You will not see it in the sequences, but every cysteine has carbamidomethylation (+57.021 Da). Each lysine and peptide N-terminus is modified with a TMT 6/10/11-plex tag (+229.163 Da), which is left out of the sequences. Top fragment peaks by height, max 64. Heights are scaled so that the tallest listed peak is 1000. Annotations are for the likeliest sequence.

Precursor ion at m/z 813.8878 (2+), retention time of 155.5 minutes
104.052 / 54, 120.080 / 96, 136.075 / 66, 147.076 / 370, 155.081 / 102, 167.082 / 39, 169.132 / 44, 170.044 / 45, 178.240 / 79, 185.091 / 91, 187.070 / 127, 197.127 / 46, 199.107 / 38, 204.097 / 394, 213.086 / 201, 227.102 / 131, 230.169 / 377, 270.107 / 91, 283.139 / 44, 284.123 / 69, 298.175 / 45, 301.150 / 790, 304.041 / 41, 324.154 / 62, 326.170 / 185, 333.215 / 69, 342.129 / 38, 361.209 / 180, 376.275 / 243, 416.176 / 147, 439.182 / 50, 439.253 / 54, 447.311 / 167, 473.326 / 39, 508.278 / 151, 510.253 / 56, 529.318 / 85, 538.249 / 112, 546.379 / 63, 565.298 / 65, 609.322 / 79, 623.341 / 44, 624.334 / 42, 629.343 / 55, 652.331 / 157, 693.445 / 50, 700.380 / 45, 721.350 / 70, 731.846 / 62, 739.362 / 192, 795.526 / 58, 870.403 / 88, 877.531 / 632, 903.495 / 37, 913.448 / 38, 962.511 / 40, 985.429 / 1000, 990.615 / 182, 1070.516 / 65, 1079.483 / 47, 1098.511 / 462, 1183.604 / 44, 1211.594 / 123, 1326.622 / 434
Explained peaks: 147.076: y_1; 204.097: y_2; 301.150: y_3; 416.176: y_4; 361.209: b_1; 508.278: b_2; 565.298: b_3; 652.331: b_4; 739.362: b_5; 870.403: b_6; 985.429: b_7; 1098.511: b_8; 1211.594: b_9; 1326.622: b_10; 187.070: y_2-NH3; 283.139: y_3-H2O; 284.123: y_3-NH3; 624.334: y_6-H2O; 721.350: b_5-H2O; 333.215: a_1; 1070.516: a_8; 1183.604: a_9; 155.081: int. PG; 185.091: int. DP-CO; 213.086: int. DP; 270.107: int. DPG; 326.170: int. IDP; 439.253: int. LIDP; 104.052: immonium M; 120.080: immonium F; 230.169: whole tag
Peptide call: MFGSSMDLIDPGQ (99%)
Elemental formula: C67[13C]4H112N15[15N]O23S2
Monoisotopic mass: 1625.7632 Da
Explained intensity: 69%
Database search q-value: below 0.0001
Organism: Felis catus
Precursor neutral mass: 1625.761 Da
Residues whose order the peaks leave open: none

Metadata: The sample comes from Felis catus. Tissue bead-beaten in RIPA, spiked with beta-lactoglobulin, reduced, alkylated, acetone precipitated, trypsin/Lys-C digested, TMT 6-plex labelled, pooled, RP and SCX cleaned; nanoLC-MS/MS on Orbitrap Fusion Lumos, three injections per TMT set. Sample details: material: kidney cortex. Digestion was done with trypsin. Spectra from Orbitrap Fusion Lumos.